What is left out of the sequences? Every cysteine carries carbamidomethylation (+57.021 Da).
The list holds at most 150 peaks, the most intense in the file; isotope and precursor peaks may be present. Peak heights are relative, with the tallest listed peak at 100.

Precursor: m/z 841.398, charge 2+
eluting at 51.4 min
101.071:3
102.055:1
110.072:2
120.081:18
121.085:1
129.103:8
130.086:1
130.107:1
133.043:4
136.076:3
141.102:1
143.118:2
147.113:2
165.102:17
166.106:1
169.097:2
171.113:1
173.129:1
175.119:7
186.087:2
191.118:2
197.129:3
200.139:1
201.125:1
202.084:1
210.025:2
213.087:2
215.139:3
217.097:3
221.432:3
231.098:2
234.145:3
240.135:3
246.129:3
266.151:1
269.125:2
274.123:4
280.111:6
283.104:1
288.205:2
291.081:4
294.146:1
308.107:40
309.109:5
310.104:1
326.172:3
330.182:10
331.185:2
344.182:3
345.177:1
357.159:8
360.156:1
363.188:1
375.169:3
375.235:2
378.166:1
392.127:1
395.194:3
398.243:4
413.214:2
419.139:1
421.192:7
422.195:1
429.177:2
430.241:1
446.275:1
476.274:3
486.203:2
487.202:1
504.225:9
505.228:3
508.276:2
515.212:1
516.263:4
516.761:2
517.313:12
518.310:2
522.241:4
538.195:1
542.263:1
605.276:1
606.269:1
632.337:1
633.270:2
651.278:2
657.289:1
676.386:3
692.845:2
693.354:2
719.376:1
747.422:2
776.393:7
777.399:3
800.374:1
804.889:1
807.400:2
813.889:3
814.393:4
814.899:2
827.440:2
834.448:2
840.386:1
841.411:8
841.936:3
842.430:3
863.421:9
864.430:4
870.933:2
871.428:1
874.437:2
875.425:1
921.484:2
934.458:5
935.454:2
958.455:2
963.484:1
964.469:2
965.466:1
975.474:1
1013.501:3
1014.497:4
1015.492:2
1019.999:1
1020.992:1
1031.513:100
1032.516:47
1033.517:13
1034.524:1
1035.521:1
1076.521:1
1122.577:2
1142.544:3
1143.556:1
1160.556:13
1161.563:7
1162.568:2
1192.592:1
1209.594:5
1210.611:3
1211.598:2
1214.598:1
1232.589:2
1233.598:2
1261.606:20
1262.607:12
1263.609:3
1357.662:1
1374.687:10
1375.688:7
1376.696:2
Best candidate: FCLTEPASGSDAASIR (prob. 0.99)
Calculated mass: 1680.7777 Da
Protein match: Complex I assembly factor ACAD9, mitochondrial (ACAD9, Q9H845)
Location: 178-193
Taxon: Homo sapiens
Interpreted peaks: 1031.513 = y11+, 1032.516 = y11+ M+1, 308.107 = b2+, 1261.606 = y13+, 120.081 = F immonium, 1160.556 = y12+, 1033.517 = y11+ M+2, 517.313 = y5+, 1262.607 = y13+ M+1, 1374.687 = y14+, 504.225 = b4-H2O+, 863.421 = y9+, 357.159 = internal-CLT-H2O, 175.119 = y1+, 421.192 = b3+, 776.393 = y8+, 1375.688 = y14+ M+1, 1161.563 = y12+ M+1, 280.111 = a2+, 934.458 = y10+, 309.109 = b2+ M+1, 274.123 = internal-CL, 133.043 = C(cam) immonium, 1014.497 = y11-NH3+, 522.241 = b4+, 516.263 = y11++, 864.430 = y9+ M+1, 215.139 = internal-LT, 1263.609 = y13+ M+2, 505.228 = b4-H2O+ M+1, 375.169 = internal-CLT, 246.129 = internal-CL-CO, 197.129 = internal-LT-H2O, 777.399 = y8+ M+1, 326.172 = internal-LTE-H2O, 1013.501 = y11-H2O+, 1142.544 = y12-H2O+, 344.182 = internal-LTE, 633.270 = b5-H2O+, 1376.696 = y14+ M+2, 1162.568 = y12+ M+2, 375.235 = y3+, 231.098 = internal-TE, 935.454 = y10+ M+1, 213.087 = internal-TE-H2O, 516.761 = y11++ M+1, 169.097 = internal-PA, 1015.492 = y11-NH3+ M+1, 651.278 = b5+, 288.205 = y2+, 719.376 = y7+, 121.085 = F immonium M+1, 141.102 = internal-PA-CO, 102.055 = E immonium, 446.275 = y4+, 1143.556 = y12-H2O+ M+1, 632.337 = y6+, 1034.524 = y11+ M+3, 515.212 = internal-PASGSD, 173.129 = internal-SI-CO, 422.195 = b3+ M+1, 201.125 = internal-SI, 1357.662 = y14-NH3+

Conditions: The sample comes from Homo sapiens. Sample conditions: material: liver tissue; method: LC-MS/MS, Q Exactive HF. Fragmentation method: HCD.